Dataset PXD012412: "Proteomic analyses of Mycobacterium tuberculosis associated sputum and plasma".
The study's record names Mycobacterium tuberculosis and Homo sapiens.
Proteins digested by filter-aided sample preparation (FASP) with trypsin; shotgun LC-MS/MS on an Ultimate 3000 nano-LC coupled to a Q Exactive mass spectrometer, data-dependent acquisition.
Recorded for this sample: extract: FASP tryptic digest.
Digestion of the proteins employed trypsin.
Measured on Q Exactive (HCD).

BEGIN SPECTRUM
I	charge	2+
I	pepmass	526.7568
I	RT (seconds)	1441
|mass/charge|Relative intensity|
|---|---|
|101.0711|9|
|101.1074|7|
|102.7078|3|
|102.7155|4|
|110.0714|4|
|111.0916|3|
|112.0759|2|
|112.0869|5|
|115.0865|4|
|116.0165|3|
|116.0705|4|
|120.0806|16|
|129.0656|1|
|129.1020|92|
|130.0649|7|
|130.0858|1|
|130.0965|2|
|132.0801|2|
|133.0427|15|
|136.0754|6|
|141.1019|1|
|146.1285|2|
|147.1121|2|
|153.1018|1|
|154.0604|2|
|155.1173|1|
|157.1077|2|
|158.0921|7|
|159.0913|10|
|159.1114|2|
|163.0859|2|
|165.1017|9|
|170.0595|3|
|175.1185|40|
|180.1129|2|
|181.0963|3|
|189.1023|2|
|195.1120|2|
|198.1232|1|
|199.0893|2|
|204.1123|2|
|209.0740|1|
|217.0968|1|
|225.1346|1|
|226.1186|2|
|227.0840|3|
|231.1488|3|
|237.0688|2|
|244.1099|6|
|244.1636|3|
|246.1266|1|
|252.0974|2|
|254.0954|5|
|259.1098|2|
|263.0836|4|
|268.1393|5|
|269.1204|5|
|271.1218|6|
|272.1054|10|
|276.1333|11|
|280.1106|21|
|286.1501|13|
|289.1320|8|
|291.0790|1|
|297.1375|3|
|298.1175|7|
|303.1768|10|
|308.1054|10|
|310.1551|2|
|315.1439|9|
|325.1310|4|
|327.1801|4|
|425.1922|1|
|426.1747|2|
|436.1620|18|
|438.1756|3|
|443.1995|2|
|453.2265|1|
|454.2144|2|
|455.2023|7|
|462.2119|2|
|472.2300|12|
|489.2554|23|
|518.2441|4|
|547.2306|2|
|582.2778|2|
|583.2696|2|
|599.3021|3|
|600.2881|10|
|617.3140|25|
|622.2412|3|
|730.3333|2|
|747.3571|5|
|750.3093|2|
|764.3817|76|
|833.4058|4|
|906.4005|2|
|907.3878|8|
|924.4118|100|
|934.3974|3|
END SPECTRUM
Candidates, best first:
  KC[Carbamidomethyl]FQWQR 99%
Mods: carbamidomethylation on C2 | Calculated monoisotopic mass: 1051.5022 Da | Error: -3.0 ppm | Matched intensity: 64% | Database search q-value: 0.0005 | Precursor neutral mass: 1051.499 Da | Specificity: one end was not made by the enzyme
Peak identities: 101.0711 Q immonium, 101.1074 a1, 112.0869 R-NH3 immonium, 120.0806 F immonium, 133.0427 C(cam) immonium, 157.1077 y1-H2O, 158.0921 y1-NH3, 159.0913 W immonium, 175.1185 y1, 271.1218 b2-H2O, 272.1054 b2-NH3, 276.1333 internal FQ, 280.1106 internal C[Carbamidomethyl]F-CO, 286.1501 y2-NH3, 289.1320 b2, 303.1768 y2, 308.1054 internal C[Carbamidomethyl]F, 315.1439 internal QW, 436.1620 internal C[Carbamidomethyl]FQ, 443.1995 internal QWQ, 462.2119 internal FQW, 472.2300 y3-NH3, 489.2554 y3, 518.2441 prec-NH3(2+), 547.2306 b4-NH3, 599.3021 y4-H2O, 600.2881 y4-NH3, 617.3140 y4, 622.2412 internal C[Carbamidomethyl]FQW, 747.3571 y5-NH3, 764.3817 y5, 907.3878 y6-NH3, 924.4118 y6